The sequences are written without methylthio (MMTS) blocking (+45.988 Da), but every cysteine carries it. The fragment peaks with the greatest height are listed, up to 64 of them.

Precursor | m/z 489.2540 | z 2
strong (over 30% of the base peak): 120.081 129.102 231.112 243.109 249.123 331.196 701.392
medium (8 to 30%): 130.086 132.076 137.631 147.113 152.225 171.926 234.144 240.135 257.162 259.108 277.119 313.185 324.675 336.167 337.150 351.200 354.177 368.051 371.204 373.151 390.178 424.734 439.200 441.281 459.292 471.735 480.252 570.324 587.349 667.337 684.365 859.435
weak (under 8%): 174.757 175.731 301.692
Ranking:
1. EFNQKPSK, 0.99
PTMs: none
Precursor mass error: -4.4 ppm
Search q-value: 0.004
Residues the ladder does not order: none
Annotation: immonium F = 120.081, y1-H2O = 129.102, y1-NH3 = 130.086, y1 = 147.113, y2 = 234.144, internal-NQ = 243.109, a2 = 249.123, internal-QK = 257.162, b2-H2O = 259.108, b2 = 277.119, y3-H2O = 313.185, y3 = 331.196, y6 2+ = 351.200, internal-NQK = 371.204, b3-H2O = 373.151, internal-FNQ = 390.178, y7 2+ = 424.734, y4-H2O = 441.281, y4 = 459.292, parent-H2O 2+ = 480.252, y5-NH3 = 570.324, y5 = 587.349, y6-NH3 = 684.365, y6 = 701.392

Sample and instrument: Taxon: Marchantia polymorpha. Proteolysis was carried out with trypsin. The peptide ions were fragmented by HCD; the mass spectrometer was Orbitrap Exploris 480.